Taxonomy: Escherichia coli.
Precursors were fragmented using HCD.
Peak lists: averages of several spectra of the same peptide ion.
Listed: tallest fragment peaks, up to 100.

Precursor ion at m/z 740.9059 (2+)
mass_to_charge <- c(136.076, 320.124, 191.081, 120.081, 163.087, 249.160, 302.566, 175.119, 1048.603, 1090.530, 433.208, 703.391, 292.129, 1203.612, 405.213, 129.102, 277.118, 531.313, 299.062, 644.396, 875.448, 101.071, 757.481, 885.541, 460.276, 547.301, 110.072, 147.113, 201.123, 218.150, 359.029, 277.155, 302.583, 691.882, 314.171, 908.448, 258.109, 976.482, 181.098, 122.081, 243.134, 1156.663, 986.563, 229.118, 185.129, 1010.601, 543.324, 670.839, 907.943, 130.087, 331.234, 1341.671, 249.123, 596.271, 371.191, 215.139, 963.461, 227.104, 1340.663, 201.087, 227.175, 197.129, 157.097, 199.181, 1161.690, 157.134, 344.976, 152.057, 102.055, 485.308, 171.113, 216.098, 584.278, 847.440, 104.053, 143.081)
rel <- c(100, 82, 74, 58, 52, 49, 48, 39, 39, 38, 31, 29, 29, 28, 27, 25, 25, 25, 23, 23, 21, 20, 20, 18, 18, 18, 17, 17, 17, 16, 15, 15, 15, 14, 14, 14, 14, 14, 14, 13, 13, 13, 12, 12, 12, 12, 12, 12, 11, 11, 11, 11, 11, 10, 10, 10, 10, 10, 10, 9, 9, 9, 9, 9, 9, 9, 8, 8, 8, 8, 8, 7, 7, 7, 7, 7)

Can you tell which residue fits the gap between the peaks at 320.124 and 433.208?
For a gap of 113.084, the match is leucine or isoleucine (L/I), with residue mass 113.084.

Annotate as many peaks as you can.
147.113 is y1 +K, 218.150 is y2 +A, 331.234 is y3 +L, 460.276 is y4 +E, 531.313 is y5 +A, 644.396 is y6 +I, 757.481 is y7 +L, 885.541 is y8 +Q, 1048.603 is y9 +Y, 1161.690 is y10 +I, 191.081 is b1 +(+43.01)-F, 320.124 is b2 +E, 433.208 is b3 +I, 596.271 is b4 +Y, 129.102 is y1-H2O, 130.087 is y1-NH3, 201.123 is y2-NH3, 163.087 is a1, 292.129 is a2, 405.213 is a3, 157.134 is int(IA-CO), 185.129 is int(IA), 199.181 is int(LI-CO), 201.087 is int(AE), 215.139 is int(EI-CO), 227.175 is int(LI), 243.134 is int(EI), 249.160 is int(IY-CO), 277.155 is int(IY), 314.171 is int(IAE), 101.071 is imm Q, 102.055 is imm E, 120.081 is imm F, 136.076 is imm Y

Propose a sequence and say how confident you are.
(+43.01)-FEIYQLIAELAK
Estimated confidence: 0.99

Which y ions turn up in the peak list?
y1, y2, y3, y4, y5, y6, y7, y8, y9 and y10.

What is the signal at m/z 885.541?
The ion y8 gives the peak at m/z 885.541; it corresponds to the last 8 residues (QLIAELAK), charge 1+.

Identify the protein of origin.
Galactose/methyl galactoside import ATP-binding protein MglA (mglA, P0AAG8), residues 443 to 454.

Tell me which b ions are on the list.
b1, b2, b3 and b4.